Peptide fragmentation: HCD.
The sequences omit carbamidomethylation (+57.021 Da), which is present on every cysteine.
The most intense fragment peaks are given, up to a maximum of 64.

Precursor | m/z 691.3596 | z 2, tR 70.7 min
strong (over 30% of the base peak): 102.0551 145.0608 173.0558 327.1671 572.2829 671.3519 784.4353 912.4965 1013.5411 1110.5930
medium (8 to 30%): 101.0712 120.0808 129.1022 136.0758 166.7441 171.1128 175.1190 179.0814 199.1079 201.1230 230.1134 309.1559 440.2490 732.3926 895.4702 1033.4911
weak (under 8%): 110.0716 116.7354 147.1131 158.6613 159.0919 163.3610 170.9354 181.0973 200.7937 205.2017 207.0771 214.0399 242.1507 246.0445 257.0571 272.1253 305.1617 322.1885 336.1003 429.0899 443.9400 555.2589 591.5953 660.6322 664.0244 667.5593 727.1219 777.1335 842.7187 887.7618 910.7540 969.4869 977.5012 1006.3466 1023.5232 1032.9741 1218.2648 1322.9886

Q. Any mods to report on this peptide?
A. Yes, record carbamylation on the N-terminus.

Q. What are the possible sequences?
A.
* [Carbamyl]-EVPTQLVSYFR (0.99)

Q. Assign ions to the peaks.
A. 175.1190 -> y1 | 322.1885 -> y2 | 572.2829 -> y4 | 671.3519 -> y5 | 784.4353 -> y6 | 912.4965 -> y7 | 1013.5411 -> y8 | 1110.5930 -> y9 | 173.0558 -> b1 | 272.1253 -> b2 | 305.1617 -> y2-NH3 | 555.2589 -> y4-NH3 | 895.4702 -> y7-NH3 | 145.0608 -> a1 | 171.1128 -> int. PT-CO | 181.0973 -> int. PT-H2O | 199.1079 -> int. PT | 230.1134 -> int. TQ | 242.1507 -> int. QL | 309.1559 -> int. PTQ-H2O | 327.1671 -> int. PTQ | 440.2490 -> int. PTQL | 101.0712 -> Imm-Q | 102.0551 -> Imm-E | 120.0808 -> Imm-F | 136.0758 -> Imm-Y

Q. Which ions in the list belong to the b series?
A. b1 and b2.